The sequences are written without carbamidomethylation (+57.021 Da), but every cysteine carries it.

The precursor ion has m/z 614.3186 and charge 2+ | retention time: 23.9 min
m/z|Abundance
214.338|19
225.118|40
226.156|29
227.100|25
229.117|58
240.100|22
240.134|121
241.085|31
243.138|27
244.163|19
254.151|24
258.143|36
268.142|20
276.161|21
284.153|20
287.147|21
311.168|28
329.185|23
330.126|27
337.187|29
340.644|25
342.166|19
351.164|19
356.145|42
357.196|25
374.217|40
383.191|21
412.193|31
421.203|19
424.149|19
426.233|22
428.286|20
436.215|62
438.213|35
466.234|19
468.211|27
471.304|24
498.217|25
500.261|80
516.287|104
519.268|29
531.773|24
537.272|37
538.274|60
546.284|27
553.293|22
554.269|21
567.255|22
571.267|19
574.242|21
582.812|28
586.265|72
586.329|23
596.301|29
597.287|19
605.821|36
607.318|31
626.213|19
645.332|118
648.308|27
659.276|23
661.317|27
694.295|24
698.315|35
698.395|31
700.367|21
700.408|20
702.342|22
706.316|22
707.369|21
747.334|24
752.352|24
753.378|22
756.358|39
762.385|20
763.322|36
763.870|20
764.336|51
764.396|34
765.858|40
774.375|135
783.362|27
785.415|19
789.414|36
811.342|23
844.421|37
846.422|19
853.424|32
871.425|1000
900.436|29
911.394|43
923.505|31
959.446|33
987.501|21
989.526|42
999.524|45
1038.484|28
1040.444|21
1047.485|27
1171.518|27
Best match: VEKPEEAAAQR
Probability: 0.99
PTMs: none | Elemental formula: C51H86N16O19 | Monoisotopic mass: 1226.6255 Da | Precursor error: -2.3 ppm | Matched intensity: 48% | Bond coverage: 6 of 10 | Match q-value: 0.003 | Measured neutral mass: 1226.623 Da | Stretches of unproven order: V1-E2, A9-R11
Explained peaks: 374.217 is y3, 516.287 is y5, 645.332 is y6, 774.375 is y7, 871.425 is y8, 436.215 is y8++, 999.524 is y9, 500.261 is y9++, 229.117 is b2, 756.358 is y7-H2O, 853.424 is y8-H2O, 383.191 is b7-H2O++, 226.156 is KP internal, 227.100 is PE internal, 240.134 is EK-H2O internal, 258.143 is EK internal, 330.126 is EEA internal, 356.145 is PEE internal, 498.217 is PEEAA internal

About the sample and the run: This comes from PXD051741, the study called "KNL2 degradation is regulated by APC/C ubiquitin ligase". The material is from Arabidopsis thaliana. Experimental condition: extract: IgG bead affinity purification, in-gel tryptic digest. Digestion protease: trypsin. For these measurements the instrument was maXis.